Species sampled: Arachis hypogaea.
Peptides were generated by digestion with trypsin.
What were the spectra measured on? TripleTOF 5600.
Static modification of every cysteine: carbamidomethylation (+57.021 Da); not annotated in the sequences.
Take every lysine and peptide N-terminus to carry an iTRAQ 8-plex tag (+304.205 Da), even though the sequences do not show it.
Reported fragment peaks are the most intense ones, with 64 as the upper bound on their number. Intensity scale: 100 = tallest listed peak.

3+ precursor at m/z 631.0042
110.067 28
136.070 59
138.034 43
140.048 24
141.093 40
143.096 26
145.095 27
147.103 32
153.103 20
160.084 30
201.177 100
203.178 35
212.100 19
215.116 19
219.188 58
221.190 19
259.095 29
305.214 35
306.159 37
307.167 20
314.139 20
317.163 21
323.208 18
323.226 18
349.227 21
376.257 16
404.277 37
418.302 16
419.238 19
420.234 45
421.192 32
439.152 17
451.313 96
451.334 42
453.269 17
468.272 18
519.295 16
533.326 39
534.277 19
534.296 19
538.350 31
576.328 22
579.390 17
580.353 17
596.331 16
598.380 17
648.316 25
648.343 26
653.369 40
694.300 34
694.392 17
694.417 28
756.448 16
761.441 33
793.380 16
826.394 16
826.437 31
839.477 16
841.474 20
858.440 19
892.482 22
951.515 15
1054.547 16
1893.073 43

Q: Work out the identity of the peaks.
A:
* 451.31 = y1 +K
* 538.35 = y2 +S
* 653.37 = y3 +D
* 404.28 = b1 +V
* 533.33 = b2 +E
* 761.44 = b4 +VE
* 892.48 = b5 +M
* 305.21 = whole tag

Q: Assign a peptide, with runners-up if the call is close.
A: VEVEMNMTDSK (confidence 0.99)

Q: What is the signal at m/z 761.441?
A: At m/z 761.441: b4, corresponding to the first 4 residues (VEVE), charge 1+.

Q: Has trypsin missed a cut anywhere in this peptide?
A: No, none.